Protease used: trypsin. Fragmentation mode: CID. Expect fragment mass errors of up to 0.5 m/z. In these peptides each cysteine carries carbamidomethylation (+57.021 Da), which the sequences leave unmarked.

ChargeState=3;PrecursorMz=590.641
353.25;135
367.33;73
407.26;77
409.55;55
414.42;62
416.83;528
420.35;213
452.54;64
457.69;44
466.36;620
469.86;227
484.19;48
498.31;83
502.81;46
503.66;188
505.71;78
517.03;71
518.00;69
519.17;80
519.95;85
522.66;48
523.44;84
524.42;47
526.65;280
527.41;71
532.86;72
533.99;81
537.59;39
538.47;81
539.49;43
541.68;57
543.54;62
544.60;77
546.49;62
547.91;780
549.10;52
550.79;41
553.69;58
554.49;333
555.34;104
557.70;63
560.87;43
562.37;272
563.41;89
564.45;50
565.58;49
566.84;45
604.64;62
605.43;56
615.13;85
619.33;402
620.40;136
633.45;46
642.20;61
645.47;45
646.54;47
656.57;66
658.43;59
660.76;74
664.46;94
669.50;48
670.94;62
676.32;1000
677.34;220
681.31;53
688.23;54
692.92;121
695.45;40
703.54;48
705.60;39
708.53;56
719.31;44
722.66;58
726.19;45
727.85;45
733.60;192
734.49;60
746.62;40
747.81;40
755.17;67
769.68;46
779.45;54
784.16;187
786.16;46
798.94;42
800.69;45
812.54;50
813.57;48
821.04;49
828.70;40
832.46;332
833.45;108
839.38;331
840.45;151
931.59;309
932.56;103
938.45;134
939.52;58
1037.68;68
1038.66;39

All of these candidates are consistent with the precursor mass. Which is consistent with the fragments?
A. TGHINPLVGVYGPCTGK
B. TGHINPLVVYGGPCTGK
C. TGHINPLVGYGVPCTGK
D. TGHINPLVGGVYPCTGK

Answer B: TGHINPLVVYGGPCTGK. How many b and y ions match? 17 for A, 22 for B, 18 for C and 16 for D.

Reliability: 99%
Ions assigned:
  416.83 b8++
  420.35 y8++
  466.36 b9++
  469.86 y9++
  523.44 b5+
  547.91 b10++
  562.37 y5+
  563.41 y5+ isotope
  619.33 y6+
  676.32 y7+
  677.34 y7+ isotope
  733.60 b14++
  784.16 b15++
  832.46 b8+
  833.45 b8+ isotope
  839.38 y8+
  840.45 y8+ isotope
  931.59 b9+
  932.56 b9+ isotope
  938.45 y9+
  939.52 y9+ isotope